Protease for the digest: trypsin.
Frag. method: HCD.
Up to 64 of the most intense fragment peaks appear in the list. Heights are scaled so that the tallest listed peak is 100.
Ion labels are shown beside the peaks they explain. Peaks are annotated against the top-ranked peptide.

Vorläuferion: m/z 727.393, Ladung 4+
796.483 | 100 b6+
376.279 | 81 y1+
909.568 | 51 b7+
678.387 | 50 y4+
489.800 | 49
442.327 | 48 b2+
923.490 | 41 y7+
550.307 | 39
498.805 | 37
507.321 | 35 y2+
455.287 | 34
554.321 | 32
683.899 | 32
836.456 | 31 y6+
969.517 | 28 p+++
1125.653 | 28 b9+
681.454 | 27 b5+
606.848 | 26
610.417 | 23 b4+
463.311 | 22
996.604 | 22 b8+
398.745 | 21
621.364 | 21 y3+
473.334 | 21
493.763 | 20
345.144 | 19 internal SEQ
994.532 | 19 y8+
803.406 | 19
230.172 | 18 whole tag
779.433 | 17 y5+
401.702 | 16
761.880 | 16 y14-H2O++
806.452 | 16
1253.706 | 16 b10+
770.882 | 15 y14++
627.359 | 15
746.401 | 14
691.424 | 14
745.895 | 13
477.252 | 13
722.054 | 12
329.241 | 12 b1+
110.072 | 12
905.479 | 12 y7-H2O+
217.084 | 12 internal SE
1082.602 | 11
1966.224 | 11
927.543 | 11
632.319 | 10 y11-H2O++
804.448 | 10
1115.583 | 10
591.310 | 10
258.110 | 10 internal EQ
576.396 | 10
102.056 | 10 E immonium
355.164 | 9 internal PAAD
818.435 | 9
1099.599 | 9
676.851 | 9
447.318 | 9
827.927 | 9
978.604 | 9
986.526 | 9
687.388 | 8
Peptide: [+229.1629]-VIPAADLSEQISTAGTEASGTGNMK[+229.1629], very strong, 99%
Modified residues: a TMT 6/10/11-plex tag on the N-terminus and a TMT 6/10/11-plex tag on K25
Elemental formula: C117[13C]8H210N30[15N]2O44S
Calculated monoisotopic mass: 2905.5108 Da
Share of listed intensity explained: 56%
Bond coverage: 18 of 24